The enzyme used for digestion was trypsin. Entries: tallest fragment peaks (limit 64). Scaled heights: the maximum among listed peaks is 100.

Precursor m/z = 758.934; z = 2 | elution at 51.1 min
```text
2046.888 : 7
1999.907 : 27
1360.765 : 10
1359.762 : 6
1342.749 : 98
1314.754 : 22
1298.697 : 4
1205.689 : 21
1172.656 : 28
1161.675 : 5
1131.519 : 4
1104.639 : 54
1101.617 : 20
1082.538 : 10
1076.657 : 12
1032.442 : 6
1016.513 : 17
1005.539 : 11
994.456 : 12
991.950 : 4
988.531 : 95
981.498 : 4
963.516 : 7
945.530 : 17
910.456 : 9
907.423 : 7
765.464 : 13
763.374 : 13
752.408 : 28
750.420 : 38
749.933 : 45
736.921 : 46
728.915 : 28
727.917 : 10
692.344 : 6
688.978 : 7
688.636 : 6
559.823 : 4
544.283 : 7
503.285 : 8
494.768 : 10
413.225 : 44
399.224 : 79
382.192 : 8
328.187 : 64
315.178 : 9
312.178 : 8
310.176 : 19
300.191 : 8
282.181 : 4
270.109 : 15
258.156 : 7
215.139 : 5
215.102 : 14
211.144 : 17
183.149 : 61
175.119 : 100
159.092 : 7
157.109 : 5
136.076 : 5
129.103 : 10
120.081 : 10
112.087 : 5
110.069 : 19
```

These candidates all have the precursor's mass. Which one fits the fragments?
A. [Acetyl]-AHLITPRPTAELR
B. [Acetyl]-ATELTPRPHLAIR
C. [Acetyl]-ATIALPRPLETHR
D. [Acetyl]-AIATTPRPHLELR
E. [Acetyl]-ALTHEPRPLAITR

Choice C ([Acetyl]-ATIALPRPLETHR).

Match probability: 99%
Fragment annotation: y1 175.119, b12 1342.749, y8-NH3 988.531, b4 399.224, b3 328.187, internal LP-CO 183.149, b10 1104.639, p-H2O(2+) 749.933, y3 413.225, p-NH3(2+) 750.420, y10-NH3 1172.656, y6 752.408, a12 1314.754, b11 1205.689, y9-NH3 1101.617, b3-H2O 310.176, internal LP 211.144, b2 215.102, b7 765.464, y8-NH3(2+) 494.768, a3 300.191, y8(2+) 503.285, y2 312.178, y1-H2O 157.109, imm R-NH3 112.087, internal TI 215.139, internal ALP 282.181, y9(2+) 559.823